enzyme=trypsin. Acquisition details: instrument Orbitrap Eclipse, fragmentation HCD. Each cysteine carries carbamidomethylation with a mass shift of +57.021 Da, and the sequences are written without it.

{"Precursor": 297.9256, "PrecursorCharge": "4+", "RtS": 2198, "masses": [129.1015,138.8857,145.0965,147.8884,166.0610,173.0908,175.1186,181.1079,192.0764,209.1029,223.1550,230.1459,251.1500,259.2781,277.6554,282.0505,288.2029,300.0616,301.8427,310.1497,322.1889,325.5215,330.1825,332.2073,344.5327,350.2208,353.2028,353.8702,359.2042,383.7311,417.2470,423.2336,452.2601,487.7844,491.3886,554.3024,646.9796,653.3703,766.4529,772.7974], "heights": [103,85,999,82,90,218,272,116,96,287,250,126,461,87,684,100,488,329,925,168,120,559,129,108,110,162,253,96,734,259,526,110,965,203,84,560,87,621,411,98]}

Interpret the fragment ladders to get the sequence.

The precursor ion at m/z 297.9256 carries charge 4+, so its neutral mass is 1187.673 Da.

In the y series, reading runs from the C-terminus and begins at water plus a proton (19.018):
y1 175.1186: +156.1008 = R
y2 288.2029: +113.0843 = L/I
y3 417.2470: +129.0441 = E
y4 554.3024: +137.0554 = H
y5 653.3703: +99.0679 = V
y6 766.4529: +113.0826 = L/I
Going from the last y ion to the whole peptide (MH+): 422.23 = a gap, left open

Partial sequence: <422.23>LVHELR. Read L as L or I.

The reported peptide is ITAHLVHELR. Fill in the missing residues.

Gap 422.23 -> ITAH (422.228)
Its calculated mass is 1187.677 Da, and the precursor gives 1187.673.

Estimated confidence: almost certain
Peaks accounted for:
m/z 175.1186: y(1)
m/z 288.2029: y(2)
m/z 417.2470: y(3)
m/z 554.3024: y(4)
m/z 277.6554: y(4)^2
m/z 653.3703: y(5)
m/z 766.4529: y(6)
m/z 383.7311: y(6)^2
m/z 452.2601: y(7)^2
m/z 301.8427: y(7)^3
m/z 325.5215: y(8)^3
m/z 359.2042: y(9)^3
m/z 423.2336: b(4)
m/z 145.0965: internal-TA-CO
m/z 173.0908: internal-TA
m/z 181.1079: internal-AH-CO
m/z 209.1029: internal-AH
m/z 223.1550: internal-HL-CO
m/z 251.1500: internal-HL
m/z 310.1497: internal-TAH
m/z 322.1889: internal-AHL
m/z 350.2208: internal-HLV